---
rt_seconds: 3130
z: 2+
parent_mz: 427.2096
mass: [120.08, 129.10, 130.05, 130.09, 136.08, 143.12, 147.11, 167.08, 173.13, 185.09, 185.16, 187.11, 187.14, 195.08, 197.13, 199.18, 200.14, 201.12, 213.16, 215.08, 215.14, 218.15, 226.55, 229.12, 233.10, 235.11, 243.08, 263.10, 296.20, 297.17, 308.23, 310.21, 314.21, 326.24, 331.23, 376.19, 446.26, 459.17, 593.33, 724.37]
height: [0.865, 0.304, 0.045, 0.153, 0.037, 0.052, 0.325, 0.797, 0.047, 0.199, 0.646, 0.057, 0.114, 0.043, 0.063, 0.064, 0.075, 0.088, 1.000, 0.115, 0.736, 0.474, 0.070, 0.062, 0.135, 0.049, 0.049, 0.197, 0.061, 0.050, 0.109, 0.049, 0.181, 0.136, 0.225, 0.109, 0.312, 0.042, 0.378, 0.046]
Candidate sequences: {"EMFDIAK": "99%"}
Formula: C38H60N8O12S
Monoisotopic mass: 852.4051 Da
Precursor error: -0.6 ppm
Matched intensity: 44%
Cleavages seen: 6 of 6
Source protein: Transcriptional regulator with HTH domain and aminotransferase domain (Ferpe_0343, H9UAE1)
Residues: 350-356
Cleavage: one end was not made by the enzyme
Fragment ions: y1 (147.11); y2 (218.15); y3 (331.23); y4 (446.26); y5 (593.33); y5++ (297.17); y6 (724.37); y1-H2O (129.10); y1-NH3 (130.09); y2-H2O (200.14); y2-NH3 (201.12); y3-NH3 (314.21); b2-H2O (243.08); a2 (233.10); FDI internal (376.19); immonium F (120.08)

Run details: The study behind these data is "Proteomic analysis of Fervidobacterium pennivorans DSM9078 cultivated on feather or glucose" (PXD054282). Taxonomy: Fervidobacterium pennivorans DSM 9078. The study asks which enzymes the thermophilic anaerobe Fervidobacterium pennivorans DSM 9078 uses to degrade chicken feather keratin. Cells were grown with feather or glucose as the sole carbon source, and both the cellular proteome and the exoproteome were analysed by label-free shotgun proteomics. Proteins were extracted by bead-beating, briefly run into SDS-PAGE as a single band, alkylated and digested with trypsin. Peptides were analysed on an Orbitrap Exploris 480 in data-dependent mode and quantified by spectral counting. The sample: strain: DSM 9078; genome: CP003260. The digest was prepared with trypsin. Acquisition was done on Orbitrap Exploris 480.